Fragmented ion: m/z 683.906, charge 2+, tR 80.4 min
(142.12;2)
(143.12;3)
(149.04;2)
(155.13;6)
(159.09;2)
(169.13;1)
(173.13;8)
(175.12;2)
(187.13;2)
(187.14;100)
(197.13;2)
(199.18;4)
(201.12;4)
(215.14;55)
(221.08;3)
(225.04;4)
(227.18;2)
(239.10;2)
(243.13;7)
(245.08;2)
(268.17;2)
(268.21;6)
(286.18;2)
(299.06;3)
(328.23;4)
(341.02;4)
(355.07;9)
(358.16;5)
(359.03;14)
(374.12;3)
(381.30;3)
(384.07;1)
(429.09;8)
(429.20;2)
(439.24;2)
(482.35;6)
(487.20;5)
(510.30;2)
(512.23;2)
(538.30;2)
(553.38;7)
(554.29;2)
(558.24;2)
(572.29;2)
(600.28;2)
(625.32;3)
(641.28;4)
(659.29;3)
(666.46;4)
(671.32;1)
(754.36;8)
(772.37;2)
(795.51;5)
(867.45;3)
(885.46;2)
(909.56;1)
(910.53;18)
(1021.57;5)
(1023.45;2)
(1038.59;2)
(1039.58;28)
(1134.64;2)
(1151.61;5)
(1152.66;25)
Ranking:
* TLIEDEIATILK(+8.01) 90%
PTMs: a heavy SILAC label on K12
Elemental formula: C55[13C]6H107N11[15N]2O21
Calculated mass: 1365.7846 Da
Intensity explained: 72%
Cleavages seen: 10 of 11
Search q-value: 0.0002
Taxon: Homo sapiens
Order taken from the database: T1-L2
Marked peaks:
y1: 155.13
a2: 187.14
b2-H2O: 197.13
internal LI-CO: 199.18
b2: 215.14
internal LI: 227.18
internal IE: 243.13
internal ED: 245.08
y2: 268.21
internal IAT: 286.18
b3: 328.23
internal IED: 358.16
internal EDE: 374.12
y3: 381.30
internal DEIA: 429.20
y4: 482.35
y5: 553.38
b5-H2O: 554.29
b5: 572.29
y6: 666.46
y7: 795.51
b8-H2O: 867.45
b8: 885.46
y8: 910.53
y9-H2O: 1021.57
y9: 1039.58
y10-H2O: 1134.64
y10: 1152.66

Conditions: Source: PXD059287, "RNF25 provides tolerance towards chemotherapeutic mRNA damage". Organism: Homo sapiens. Conditions of this sample: strain: HAP1; material: cells; dose: 5 µM; time: 4 hours; extract: diGly (ubiquitin remnant) peptide enrichment. The enzyme used for digestion was trypsin. Measured on Q Exactive Plus (HCD).